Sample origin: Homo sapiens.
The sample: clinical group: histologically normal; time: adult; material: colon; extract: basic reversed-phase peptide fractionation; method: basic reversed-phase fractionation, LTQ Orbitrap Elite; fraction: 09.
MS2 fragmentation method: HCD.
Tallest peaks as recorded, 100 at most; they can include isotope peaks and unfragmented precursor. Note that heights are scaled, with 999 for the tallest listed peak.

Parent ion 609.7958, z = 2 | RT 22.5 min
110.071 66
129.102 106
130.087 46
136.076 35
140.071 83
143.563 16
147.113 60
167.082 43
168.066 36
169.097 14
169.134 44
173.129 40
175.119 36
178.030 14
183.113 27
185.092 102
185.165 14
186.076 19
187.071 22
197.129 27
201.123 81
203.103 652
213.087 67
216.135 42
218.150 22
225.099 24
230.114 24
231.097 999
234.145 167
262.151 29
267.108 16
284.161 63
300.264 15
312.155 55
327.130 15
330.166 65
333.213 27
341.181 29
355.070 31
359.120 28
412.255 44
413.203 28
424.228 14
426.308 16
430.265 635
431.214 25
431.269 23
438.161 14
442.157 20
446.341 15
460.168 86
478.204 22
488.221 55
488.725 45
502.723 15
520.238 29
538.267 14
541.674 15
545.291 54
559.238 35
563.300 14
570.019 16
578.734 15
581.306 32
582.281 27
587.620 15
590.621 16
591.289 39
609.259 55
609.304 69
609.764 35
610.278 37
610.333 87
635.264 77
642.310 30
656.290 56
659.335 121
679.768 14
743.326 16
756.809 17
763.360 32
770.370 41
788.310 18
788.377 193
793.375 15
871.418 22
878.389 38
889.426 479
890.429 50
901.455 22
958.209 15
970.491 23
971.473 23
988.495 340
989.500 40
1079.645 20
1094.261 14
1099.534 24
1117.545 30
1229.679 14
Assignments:
- y1-H2O, 129.102
- y1-NH3, 130.087
- y1, 147.113
- internal-PV-CO, 169.134
- internal-VT-CO, 173.129
- internal-VT-H2O, 183.113
- internal-PV, 197.129
- internal-VT, 201.123
- a2, 203.103
- b2-H2O, 213.087
- y2-H2O, 216.135
- b2, 231.097
- y2, 234.145
- internal-PVS, 284.161
- b3-H2O, 312.155
- internal-NDP, 327.130
- b3, 330.166
- y3, 333.213
- internal-END, 359.120
- y4-H2O, 412.255
- b4-H2O, 413.203
- y4, 430.265
- b4, 431.214
- y4 M+1, 431.269
- internal-TEND, 460.168
- y5, 545.291
- y6-NH3, 642.310
- b6-H2O, 656.290
- y6, 659.335
- y7-H2O, 770.370
- y7, 788.377
- y8-H2O, 871.418
- y8, 889.426
- y8 M+1, 890.429
- y9-H2O, 970.491
- y9-NH3, 971.473
- y9, 988.495
- y9 M+1, 989.500
- y10-H2O, 1099.534
- y10, 1117.545
Candidate peptides:
1) TEVTENDPVSK, probability 99%
PTMs: none
Formula: C50H83N13O22
Theoretical neutral mass: 1217.5776 Da
Precursor error: -0.4 ppm
From protein: Sodium/calcium exchanger 1 (SLC8A1, P32418)
Position in protein: 398-408
Organism: Homo sapiens
Observed mass: 1217.577 Da